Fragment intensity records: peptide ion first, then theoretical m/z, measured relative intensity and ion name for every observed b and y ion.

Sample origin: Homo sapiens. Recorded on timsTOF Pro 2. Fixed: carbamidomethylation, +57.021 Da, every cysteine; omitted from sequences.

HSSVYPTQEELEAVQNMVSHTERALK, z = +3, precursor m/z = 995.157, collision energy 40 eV
225.098: 69 [b2]
411.199: 51 [b4]
574.262: 89 [b5]
636.299: 49 [b11++]
1040.585: 28 [y9]
1134.024: 100 [b20++]
1205.605: 86 [y21++]
1380.187: 71 [y24++]
1413.727: 34 [y12]
1423.703: 23 [y25++]
1570.738: 55 [b14]
1583.832: 15 [y14]

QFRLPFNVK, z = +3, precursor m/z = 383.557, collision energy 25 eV
246.181: 76 [y2]
360.224: 53 [y3]
432.235: 100 [b3]
507.293: 92 [y4]
545.319: 55 [b4]
604.345: 74 [y5]
789.441: 55 [b6]
903.484: 51 [b7]

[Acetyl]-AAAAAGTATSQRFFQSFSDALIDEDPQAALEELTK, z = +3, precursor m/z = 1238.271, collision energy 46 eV
327.166: 60 [b4]
361.245: 33 [y3]
398.203: 21 [b5]
402.229: 34 [y7++]
455.225: 33 [b6]
490.287: 54 [y4]
550.303: 80 [y10++]
607.817: 58 [y11++]
619.330: 36 [y5]
627.310: 33 [b8]
728.357: 47 [b9]
732.414: 36 [y6]
761.376: 45 [b15++]
786.394: 33 [y14++]
803.451: 4 [y7]
804.892: 13 [b16++]
842.936: 55 [y15++]
874.488: 31 [y8]
878.426: 22 [b17++]
943.448: 16 [b11]
979.456: 66 [b19++]
979.484: 53 [y18++]
1014.974: 100 [b20++]
1053.018: 48 [y19++]
1071.516: 72 [b21++]
1096.534: 30 [y20++]
1099.549: 29 [b12]
1099.599: 21 [y10]
1128.058: 59 [b22++]
1160.563: 21 [y21++]
1214.626: 30 [y11]
1246.617: 31 [b13]
1343.669: 48 [y12]
1393.686: 17 [b14]
1458.696: 4 [y13]
1521.745: 19 [b15]
1571.780: 19 [y14]
1608.776: 26 [b16]
1658.304: 22 [y30++]
1684.864: 29 [y15]
1693.823: 36 [y31++]

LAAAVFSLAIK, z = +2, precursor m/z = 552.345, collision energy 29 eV
256.166: 48 [b3]
426.271: 38 [b5]
531.350: 45 [y5]
573.340: 40 [b6]
660.372: 36 [b7]
678.419: 41 [y6]
773.456: 23 [b8]
777.487: 100 [y7]
844.493: 37 [b9]
848.524: 56 [y8]
919.561: 45 [y9]
990.598: 27 [y10]

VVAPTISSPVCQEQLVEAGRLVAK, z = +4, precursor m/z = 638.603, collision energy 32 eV
422.256: 27 [y8++]
468.282: 21 [b5]
581.366: 66 [b6]
592.362: 64 [y11++]
656.883: 33 [y12++]
668.398: 49 [b7]
714.462: 81 [y7]
720.912: 69 [y13++]
755.430: 30 [b8]
800.927: 52 [y14++]
843.505: 38 [y8]
850.462: 47 [y15++]
898.988: 100 [y16++]
942.573: 18 [y9]
951.551: 40 [b10]
986.020: 35 [y18++]
1042.562: 60 [y19++]
1055.657: 37 [y10]
1183.716: 28 [y11]
1600.848: 25 [y14]

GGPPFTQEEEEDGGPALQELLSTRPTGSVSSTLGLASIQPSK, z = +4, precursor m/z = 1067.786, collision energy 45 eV
234.145: 54 [y2]
331.198: 96 [y3]
456.224: 53 [b5]
459.256: 94 [y4]
557.272: 53 [b6]
572.340: 70 [y5]
659.372: 39 [y6]
685.330: 46 [b7]
730.409: 100 [y7]
814.373: 32 [b8]
900.515: 65 [y9]
943.416: 53 [b9]
1013.599: 75 [y10]
1037.561: 35 [y21++]
1072.458: 23 [b10]
1094.103: 70 [y22++]
1150.645: 56 [y23++]
1270.101: 60 [b24++]
1316.528: 22 [b12]
1373.549: 70 [b13]
1430.571: 21 [b14]
1490.712: 70 [b29++]